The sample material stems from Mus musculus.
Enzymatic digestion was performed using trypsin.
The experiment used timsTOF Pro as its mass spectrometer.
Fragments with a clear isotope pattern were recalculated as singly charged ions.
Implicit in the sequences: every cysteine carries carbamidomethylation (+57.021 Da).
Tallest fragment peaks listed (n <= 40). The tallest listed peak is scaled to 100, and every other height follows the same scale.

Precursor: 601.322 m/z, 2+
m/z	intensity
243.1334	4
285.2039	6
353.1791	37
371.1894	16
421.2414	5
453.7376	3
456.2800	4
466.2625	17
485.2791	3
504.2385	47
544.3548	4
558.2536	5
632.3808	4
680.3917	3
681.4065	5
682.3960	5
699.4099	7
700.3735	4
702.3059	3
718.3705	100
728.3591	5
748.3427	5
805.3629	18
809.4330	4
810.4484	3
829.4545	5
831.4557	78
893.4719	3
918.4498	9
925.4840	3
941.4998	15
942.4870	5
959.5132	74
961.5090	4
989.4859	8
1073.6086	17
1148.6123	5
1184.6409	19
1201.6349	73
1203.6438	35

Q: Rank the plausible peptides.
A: ELQLK[hydroxyisobutyryl]EEAR - 0.90

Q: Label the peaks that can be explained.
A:
718.3705 y5
831.4557 y6
959.5132 y7
1201.6349 precursor
504.2385 y4
353.1791 b3-H2O
466.2625 b4-H2O
371.1894 b3
941.4998 y7-H2O
942.4870 y7-NH3
456.2800 int. QLK[hydroxyisobutyryl]
243.1334 b2
809.4330 b6-H2O
680.3917 b5-H2O

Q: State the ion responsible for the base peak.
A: At m/z 718.3705 the ion is y5, which denotes the last 5 residues (KEEAR), charge 1+.

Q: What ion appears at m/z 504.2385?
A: It is y4 at m/z 504.2385: the last 4 residues (EEAR), charge 1+.